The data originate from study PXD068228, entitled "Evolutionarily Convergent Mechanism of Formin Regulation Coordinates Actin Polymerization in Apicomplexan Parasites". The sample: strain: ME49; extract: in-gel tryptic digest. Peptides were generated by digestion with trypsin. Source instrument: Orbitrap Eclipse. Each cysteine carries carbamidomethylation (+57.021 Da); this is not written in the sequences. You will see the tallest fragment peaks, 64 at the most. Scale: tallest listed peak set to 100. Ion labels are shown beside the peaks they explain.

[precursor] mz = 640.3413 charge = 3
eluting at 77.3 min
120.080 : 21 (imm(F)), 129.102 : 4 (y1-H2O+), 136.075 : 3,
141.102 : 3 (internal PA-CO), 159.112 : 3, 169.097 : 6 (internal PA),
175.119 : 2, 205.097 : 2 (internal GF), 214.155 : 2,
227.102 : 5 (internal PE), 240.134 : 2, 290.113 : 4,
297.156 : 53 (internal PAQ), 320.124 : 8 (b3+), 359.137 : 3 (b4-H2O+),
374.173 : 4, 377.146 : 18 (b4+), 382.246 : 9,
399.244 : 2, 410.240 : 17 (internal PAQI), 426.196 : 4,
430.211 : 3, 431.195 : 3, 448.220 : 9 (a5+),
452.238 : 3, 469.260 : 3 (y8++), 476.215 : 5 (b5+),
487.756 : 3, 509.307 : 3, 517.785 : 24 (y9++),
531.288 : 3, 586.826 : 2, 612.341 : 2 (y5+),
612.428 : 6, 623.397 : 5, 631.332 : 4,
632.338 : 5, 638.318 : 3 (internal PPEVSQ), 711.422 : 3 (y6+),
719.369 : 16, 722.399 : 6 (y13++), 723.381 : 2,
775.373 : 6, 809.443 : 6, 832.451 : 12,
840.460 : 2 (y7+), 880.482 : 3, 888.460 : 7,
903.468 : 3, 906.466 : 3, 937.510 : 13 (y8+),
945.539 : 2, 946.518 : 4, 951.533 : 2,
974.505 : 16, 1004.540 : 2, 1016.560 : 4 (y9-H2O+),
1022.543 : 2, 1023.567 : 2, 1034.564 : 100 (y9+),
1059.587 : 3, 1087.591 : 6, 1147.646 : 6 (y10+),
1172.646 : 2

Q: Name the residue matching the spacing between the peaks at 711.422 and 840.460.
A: Subtraction gives 129.038, which matches the residue mass of glutamate (E) (129.043).

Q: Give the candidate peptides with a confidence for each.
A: DGFGVPAQIPPEVSQHIK
ID confidence: very strong

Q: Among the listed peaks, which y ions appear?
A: y5, y6, y7, y8, y9, y10 and y13.

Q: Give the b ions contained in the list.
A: b3, b4 and b5.

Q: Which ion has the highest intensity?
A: m/z 1034.564 represents y9+, namely the last 9 residues (PPEVSQHIK), charge 1+.